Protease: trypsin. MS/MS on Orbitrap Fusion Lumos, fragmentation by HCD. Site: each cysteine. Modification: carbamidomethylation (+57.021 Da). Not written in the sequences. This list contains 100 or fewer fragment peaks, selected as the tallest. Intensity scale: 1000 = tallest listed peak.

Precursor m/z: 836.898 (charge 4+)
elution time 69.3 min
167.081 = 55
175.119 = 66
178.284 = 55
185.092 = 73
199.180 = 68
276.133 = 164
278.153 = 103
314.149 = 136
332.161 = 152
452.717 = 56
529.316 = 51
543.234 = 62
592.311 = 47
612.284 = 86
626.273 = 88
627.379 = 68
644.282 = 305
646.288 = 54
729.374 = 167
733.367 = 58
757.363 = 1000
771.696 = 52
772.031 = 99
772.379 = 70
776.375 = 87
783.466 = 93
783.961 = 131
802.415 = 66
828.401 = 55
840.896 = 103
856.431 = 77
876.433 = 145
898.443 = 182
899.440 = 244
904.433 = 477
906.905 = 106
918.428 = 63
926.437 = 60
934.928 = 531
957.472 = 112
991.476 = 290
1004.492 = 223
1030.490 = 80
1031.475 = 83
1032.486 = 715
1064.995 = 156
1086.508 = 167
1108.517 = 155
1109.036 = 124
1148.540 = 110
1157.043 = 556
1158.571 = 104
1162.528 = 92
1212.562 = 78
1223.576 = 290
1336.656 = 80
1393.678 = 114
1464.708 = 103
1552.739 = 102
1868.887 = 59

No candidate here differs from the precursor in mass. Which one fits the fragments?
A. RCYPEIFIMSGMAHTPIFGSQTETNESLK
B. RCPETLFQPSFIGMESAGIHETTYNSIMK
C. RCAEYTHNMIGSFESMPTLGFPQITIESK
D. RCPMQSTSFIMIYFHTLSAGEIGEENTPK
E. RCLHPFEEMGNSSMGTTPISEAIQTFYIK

Option B: RCPETLFQPSFIGMESAGIHETTYNSIMK.

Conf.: 99%
Marked peaks:
167.08,internal-PS-H2O
185.09,internal-PS
276.13,internal-FQ
278.15,y2
314.15,internal-PSF-H2O
332.16,internal-PSF
452.72,b7++
543.23,b4
592.31,y5
612.28,y10++
626.27,b5-H2O
644.28,b5
729.37,a6
757.36,b6
771.70,y21+++
772.03,y21+++ isotope
776.38,y14++
840.90,y15++
856.43,y7
876.43,a7
904.43,b7
918.43,b24+++
934.93,y17++
957.47,y8
991.48,y18++
1004.49,a8
1032.49,b8
1065.00,y19++
1086.51,y9
1108.52,y20++
1148.54,y21-NH3++
1157.04,y21++
1212.56,y22-NH3++
1223.58,y10
1336.66,y11
1393.68,y12
1464.71,y13